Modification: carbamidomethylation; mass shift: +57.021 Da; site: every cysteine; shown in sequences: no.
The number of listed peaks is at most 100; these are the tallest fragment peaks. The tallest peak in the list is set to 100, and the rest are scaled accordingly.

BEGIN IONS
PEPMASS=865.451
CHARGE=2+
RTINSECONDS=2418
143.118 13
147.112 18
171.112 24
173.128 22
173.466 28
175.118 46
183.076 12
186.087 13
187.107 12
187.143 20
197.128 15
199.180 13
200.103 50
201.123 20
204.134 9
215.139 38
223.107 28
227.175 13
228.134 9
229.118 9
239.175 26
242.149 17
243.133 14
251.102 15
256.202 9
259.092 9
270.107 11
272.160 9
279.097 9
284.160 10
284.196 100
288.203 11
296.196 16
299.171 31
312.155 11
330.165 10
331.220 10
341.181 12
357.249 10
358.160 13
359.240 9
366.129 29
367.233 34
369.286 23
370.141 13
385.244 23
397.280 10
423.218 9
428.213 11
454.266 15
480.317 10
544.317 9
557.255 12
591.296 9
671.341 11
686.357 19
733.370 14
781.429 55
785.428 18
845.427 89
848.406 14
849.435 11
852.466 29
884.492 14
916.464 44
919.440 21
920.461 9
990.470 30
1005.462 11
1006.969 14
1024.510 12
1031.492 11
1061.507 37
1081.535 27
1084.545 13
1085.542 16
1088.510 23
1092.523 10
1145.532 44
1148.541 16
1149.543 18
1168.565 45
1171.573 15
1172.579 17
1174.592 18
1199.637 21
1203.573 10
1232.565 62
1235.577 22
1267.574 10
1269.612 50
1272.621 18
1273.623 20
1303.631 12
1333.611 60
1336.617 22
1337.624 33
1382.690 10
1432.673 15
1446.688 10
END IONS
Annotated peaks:
143.118: a2
171.112: b2
175.118: y1
256.202: a3
284.196: b3
288.203: y2
359.240: y3
369.286: a4
385.244: internal GILT
397.280: b4
480.317: b5-H2O
544.317: y5
781.429: y8-CH4SO
845.427: y8
852.466: y9-CH4SO
916.464: y9
1024.510: y11-CH4SO
1031.492: y10
1081.535: y12-CH4SO
1088.510: y11
1145.532: y12
1168.565: b13-H2O
1232.565: y13
1269.612: y14-CH4SO
1333.611: y14
1382.690: y15-CH4SO
1446.688: y15
Plausible peptides:
1. IGILTSGGDAPGM[Oxidation]NAAIR (likely, 70%)
2. IGILTSGGDAP[Oxidation]GMNAAIR (unlikely, 25%)
Observed mass: 1728.887 Da

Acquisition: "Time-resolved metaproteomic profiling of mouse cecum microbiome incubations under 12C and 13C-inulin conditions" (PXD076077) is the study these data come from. Cecal microbial cells incubated anaerobically at 37 °C in 10-fold diluted Gifu medium with 4 g/l inulin or U-13C-inulin; proteins trypsin-digested; label-free DDA LC-MS/MS on Orbitrap Fusion. The digest was prepared with trypsin. Peptides were fragmented with HCD and the spectra were recorded on Orbitrap Fusion.